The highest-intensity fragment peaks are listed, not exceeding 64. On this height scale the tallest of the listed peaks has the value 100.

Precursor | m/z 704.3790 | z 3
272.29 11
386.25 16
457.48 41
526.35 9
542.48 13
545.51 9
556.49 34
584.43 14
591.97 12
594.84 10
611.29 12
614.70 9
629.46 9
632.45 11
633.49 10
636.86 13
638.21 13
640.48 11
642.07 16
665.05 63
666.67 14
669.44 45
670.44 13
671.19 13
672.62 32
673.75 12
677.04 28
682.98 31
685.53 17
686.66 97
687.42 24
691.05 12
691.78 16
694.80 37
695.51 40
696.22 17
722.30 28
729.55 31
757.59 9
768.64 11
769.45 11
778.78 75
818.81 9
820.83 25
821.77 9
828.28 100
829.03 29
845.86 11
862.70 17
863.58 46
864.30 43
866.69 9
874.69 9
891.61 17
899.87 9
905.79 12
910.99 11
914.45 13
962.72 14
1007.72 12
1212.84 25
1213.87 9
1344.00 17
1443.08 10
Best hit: AGELTAAELENLMVIVANPR
P(correct): 90%
Mods: none
Formula: C91H155N25O30S
Calculated monoisotopic mass: 2110.1092 Da
Matched intensity: 35%
Order not shown by the fragments: A1-T5, A6-L12, P19-R20
Peak annotations:
272.29 11 y2
386.25 16 none
457.48 41 y4
526.35 9 none
542.48 13 none
545.51 9 none
556.49 34 y5
584.43 14 none
591.97 12 none
594.84 10 none
611.29 12 none
614.70 9 none
629.46 9 none
632.45 11 none
633.49 10 none
636.86 13 none
638.21 13 none
640.48 11 none
642.07 16 none
665.05 63 none
666.67 14 none
669.44 45 y6
670.44 13 y6 isotope
671.19 13 none
672.62 32 b13^2
673.75 12 none
677.04 28 none
682.98 31 none
685.53 17 none
686.66 97 none
687.42 24 none
691.05 12 none
691.78 16 none
694.80 37 none
695.51 40 none
696.22 17 none
722.30 28 b14^2
729.55 31 none
757.59 9 none
768.64 11 y7
769.45 11 none
778.78 75 b15^2
818.81 9 none
820.83 25 y15^2
821.77 9 none
828.28 100 b16^2
829.03 29 none
845.86 11 none
862.70 17 none
863.58 46 b17^2
864.30 43 none
866.69 9 none
874.69 9 none
891.61 17 none
899.87 9 none
905.79 12 none
910.99 11 none
914.45 13 none
962.72 14 none
1007.72 12 none
1212.84 25 b12
1213.87 9 b12 isotope
1344.00 17 none
1443.08 10 none

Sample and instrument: Species: Selaginella moellendorffii. Conditions of this sample: run type: fraction series; material: green tissue; extract: native protein extract, size exclusion chromatography; fraction: SEC fraction 12. Enzymatic digestion was performed using trypsin. Instrument: Orbitrap Fusion Lumos. The fragment scans are low resolution (about ±0.5 m/z).